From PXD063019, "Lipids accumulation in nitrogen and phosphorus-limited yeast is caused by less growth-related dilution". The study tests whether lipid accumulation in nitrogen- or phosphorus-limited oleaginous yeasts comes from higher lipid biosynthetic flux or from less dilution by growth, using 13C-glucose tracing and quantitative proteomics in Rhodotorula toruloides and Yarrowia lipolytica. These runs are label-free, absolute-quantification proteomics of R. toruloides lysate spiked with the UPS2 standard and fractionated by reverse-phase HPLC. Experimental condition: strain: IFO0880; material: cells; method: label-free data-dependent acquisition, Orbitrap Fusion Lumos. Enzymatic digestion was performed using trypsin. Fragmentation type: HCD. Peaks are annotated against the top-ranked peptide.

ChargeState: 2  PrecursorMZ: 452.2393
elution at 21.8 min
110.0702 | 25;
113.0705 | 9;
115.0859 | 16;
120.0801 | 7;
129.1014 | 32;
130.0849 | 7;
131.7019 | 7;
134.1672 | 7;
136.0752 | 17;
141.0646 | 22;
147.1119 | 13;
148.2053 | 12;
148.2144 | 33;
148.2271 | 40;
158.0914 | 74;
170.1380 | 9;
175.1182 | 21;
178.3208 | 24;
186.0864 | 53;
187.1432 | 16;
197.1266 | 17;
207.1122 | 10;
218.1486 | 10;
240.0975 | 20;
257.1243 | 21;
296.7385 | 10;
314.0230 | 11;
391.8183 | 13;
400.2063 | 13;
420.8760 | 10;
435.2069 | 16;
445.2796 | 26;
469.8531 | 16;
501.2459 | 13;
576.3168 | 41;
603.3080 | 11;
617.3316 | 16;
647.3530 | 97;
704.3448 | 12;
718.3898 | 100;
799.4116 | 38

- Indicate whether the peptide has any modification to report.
  No, there is none to report.

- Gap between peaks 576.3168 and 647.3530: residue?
  The gap comes to 71.0362. The residue that fits is alanine (A), residue mass 71.0371.

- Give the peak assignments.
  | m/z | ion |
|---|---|
| 129.1014 | y1-H2O |
| 130.0849 | y1-NH3 |
| 147.1119 | y1 |
| 158.0914 | a2 |
| 186.0864 | b2 |
| 218.1486 | y2 |
| 240.0975 | b3-NH3 |
| 257.1243 | b3 |
| 445.2796 | y4 |
| 576.3168 | y5 |
| 647.3530 | y6 |
| 718.3898 | y7 |

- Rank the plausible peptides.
  NAAAMVQAK
Est. probability: 99%

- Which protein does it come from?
  RHTO0S14e04632g1_1 (RHTO0S_14e04632g, A0A061BKI0, Rhodotorula toruloides), residues 1345 to 1353; number of other genes with the same peptide: 3.

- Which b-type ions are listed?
  b2 and b3.

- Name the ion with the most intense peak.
  m/z 718.3898 is y7: the last 7 residues (AAMVQAK), charge 1+.

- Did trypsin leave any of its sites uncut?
  Missed sites: 0.